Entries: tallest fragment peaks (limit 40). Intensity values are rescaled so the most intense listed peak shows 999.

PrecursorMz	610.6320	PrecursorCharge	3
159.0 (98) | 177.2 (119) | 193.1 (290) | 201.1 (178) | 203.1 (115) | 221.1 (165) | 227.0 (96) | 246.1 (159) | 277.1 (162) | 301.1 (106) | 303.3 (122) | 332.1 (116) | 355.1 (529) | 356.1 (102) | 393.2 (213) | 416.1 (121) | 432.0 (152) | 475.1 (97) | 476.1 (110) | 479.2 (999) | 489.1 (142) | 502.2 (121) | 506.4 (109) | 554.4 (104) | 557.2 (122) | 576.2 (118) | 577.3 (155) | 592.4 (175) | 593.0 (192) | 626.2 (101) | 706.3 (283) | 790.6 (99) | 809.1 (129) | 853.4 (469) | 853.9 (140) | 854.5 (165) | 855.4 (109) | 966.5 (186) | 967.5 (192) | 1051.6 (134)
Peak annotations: 246.1 [y2]; 506.4 [y4]; 577.3 [y5]; 706.3 [y6]; 853.4 [y7]; 966.5 [y8]; 576.2 [y10++]; 221.1 [b2]; 203.1 [b2-H2O]; 193.1 [a2]
Likeliest peptide: GYMVNDAIIFEAEMVK
How sure: secure, 99%
Calculated mass: 1828.8739 Da
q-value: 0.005
Observed mass: 1828.874 Da
Residues the ladder does not order: G1-Y2, M3-D6, A7-I8, E13-M14, V15-K16

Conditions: Sample organism: Arabidopsis thaliana. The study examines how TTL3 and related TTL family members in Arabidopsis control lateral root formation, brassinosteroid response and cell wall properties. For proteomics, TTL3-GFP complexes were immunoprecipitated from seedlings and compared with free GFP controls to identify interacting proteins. Conditions of this sample: material: seedlings (2-week-old); extract: anti-GFP immunoprecipitate. Protein cleavage by trypsin. The mass spectrometer used for acquisition was Orbitrap Fusion. Fragments were measured at unit resolution, so match them within 0.5 m/z.